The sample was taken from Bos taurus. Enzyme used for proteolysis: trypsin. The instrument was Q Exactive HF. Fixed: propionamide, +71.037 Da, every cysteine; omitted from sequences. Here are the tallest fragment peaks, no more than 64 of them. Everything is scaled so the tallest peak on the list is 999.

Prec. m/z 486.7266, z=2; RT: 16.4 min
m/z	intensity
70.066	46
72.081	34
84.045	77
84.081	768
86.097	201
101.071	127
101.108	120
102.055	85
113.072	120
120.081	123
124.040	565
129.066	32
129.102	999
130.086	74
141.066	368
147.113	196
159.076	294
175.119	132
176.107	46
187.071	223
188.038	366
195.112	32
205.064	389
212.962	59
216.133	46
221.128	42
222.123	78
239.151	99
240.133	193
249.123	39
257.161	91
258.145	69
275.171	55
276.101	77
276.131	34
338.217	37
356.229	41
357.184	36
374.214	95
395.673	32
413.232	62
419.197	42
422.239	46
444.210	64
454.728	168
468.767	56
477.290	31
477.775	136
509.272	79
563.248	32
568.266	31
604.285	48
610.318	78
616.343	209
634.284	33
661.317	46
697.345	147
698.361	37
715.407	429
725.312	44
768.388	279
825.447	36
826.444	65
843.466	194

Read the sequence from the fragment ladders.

For precursor m/z 486.7266 and charge 2+: neutral mass 971.439 Da.

The y series is read from the C-terminus and starts from water plus a proton (19.018):
y1 147.113: +128.095 = K
y2 275.171: +128.058 = Q
y3 422.239: +147.068 = F
y4 509.272: +87.033 = S
y5 610.318: +101.046 = T
y6 697.345: +87.027 = S
y7 768.388: +71.043 = A
The gap from the last y ion to the whole peptide (MH+) is 204.06, which corresponds to a gap that could be G + M(+15.99)

b ladder (N-terminus first), start = proton (1.007):
b2 205.064: +204.057 = a gap that could be G + M(+15.99)
b3 276.101: +71.037 = A

Combined: <204.057>ASTSFQK. These steps give only the mass of each gap.

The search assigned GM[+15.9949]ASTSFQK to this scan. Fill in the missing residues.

Gap 204.057 -> GM[+15.9949] (204.057)
Peptide mass: 971.438 Da (calculated).

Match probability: 99%
Peak assignments: y1 = 147.113 | y2 = 275.171 | y3 = 422.239 | y4 = 509.272 | y5 = 610.318 | y6 = 697.345 | y7 = 768.388 | b2 = 205.064 | b3 = 276.101 | y1-H2O = 129.102 | y1-NH3 = 130.086 | y2-H2O = 257.161 | y2-NH3 = 258.145 | b2-CH4SO = 141.066 | b7-CH4SO = 634.284 | p-CH4SO^2 = 454.728 | immonium Q-NH3 = 84.045 | immonium K-NH3 = 84.081 | immonium Q = 101.071 | immonium K = 101.108 | immonium F = 120.081